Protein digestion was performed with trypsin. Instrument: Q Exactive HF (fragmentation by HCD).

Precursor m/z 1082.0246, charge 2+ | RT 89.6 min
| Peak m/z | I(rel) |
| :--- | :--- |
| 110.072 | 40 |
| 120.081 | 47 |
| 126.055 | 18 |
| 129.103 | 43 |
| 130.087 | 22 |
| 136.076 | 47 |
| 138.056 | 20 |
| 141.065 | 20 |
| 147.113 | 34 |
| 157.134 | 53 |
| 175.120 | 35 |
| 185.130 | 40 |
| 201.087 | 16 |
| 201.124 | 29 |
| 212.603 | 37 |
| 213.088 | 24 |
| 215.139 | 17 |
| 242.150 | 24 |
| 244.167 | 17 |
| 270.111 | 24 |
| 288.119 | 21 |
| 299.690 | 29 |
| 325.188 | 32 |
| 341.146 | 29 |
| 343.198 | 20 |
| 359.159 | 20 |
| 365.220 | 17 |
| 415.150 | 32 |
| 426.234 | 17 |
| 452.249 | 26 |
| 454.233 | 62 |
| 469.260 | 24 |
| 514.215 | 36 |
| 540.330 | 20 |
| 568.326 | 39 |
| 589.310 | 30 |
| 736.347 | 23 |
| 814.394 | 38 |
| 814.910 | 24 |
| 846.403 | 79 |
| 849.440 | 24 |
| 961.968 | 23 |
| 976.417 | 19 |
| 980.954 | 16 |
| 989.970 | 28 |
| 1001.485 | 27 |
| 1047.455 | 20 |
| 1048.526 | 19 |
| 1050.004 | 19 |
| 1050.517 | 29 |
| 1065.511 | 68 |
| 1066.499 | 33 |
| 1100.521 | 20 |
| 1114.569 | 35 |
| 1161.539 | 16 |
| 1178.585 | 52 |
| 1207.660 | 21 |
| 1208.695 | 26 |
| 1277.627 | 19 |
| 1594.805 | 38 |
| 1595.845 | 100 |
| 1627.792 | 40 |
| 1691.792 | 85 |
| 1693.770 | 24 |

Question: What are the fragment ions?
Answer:
- imm H, 110.072
- imm F, 120.081
- y1-H2O, 129.103
- y1-NH3, 130.087
- y1, 147.113
- a2, 157.134
- b2, 185.130
- y2-NH3, 201.124
- internal PD, 213.088
- b3, 242.150
- internal GTE-H2O, 270.111
- internal GTE, 288.119
- b4-H2O, 325.188
- b4, 343.198
- y3, 365.220
- internal PDSD, 415.150
- y4, 452.249
- b5-H2O, 454.233
- internal PDSDV, 514.215
- y5, 589.310
- y6, 736.347
- y15^2+, 846.403
- y7, 849.440
- y18-H2O^2+, 980.954
- y18^2+, 989.970
- y9, 1065.511
- y10-NH3, 1161.539
- y10, 1178.585
- y15-CH4SO, 1627.792
- y15, 1691.792
- b16-H2O, 1693.770

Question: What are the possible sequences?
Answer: AIGTEPDSDVLSEIM[+15.9949]HSFAK
Conf.: firm

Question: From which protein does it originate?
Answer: Importin-5 (IPO5, O00410), residues 756 to 775.